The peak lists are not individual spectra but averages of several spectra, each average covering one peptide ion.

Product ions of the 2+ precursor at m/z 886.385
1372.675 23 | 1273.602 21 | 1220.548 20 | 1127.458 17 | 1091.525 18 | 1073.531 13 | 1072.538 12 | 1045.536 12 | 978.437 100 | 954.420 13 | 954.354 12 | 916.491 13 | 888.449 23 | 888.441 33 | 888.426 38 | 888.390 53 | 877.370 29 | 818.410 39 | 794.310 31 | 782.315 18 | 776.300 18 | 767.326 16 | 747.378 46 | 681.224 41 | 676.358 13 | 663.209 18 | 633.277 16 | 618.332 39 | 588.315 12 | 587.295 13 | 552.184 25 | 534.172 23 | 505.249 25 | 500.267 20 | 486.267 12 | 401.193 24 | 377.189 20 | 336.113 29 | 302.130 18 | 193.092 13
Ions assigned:
  377.189 y3
  505.249 y4
  618.332 y5
  747.378 y6
  818.410 y7
  978.437 y8
  1091.525 y9
  1220.548 y10
  336.113 b3
  552.184 b5
  681.224 b6
  794.310 b7
  954.354 b8
  401.193 y7-NH3++
  1073.531 y9-H2O
  767.326 y13-H2O++
  534.172 b5-H2O
  663.209 b6-H2O
  776.300 b7-H2O
  193.092 a2
  877.370 p-H2O++
Proposed sequence: GYDTDEIC(+57.02)AELQAMR (0.99)
Modifications: carbamidomethylation on C8
Chemical formula: C72H114N20O28S2
Matched intensity: 61%

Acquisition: Organism of origin: Zea mays. The peptide ions were fragmented by CID.